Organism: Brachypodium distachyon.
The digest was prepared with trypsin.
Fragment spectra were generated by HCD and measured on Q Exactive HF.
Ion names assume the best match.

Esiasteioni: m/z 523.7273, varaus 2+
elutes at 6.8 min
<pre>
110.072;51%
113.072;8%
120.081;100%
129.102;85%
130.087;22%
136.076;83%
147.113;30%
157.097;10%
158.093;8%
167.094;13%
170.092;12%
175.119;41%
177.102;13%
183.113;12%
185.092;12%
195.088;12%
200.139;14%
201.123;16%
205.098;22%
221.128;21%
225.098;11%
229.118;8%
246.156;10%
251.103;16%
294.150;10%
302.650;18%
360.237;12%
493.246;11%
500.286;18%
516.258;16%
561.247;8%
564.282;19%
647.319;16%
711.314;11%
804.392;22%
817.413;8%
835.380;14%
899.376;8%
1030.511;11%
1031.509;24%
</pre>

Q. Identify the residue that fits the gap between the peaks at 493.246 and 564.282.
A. The separation is 71.036, consistent with alanine (A) at residue mass 71.037.

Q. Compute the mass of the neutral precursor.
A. 1045.440 Da, calculated as (m/z − 1.00728) × 2.

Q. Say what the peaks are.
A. imm(F) = 120.081 | y1-H2O = 129.102 | y1-NH3 = 130.087 | y1 = 147.113 | a2 = 177.102 | b2 = 205.098 | y2 = 294.150 | y4 = 493.246 | y5-CH4SO = 500.286 | b6-CH4SO = 561.247 | y5 = 564.282 | y6-CH4SO = 647.319 | y6 = 711.314 | y8-CH4SO = 835.380 | y8 = 899.376

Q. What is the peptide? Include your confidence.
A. FGMM[Oxidation]AAQM[Oxidation]K
Confidence: 0.90
Could also be: FGMM[Oxidation]ASQMK [0.05]
More than one peptide fits the precursor and some of the fragments.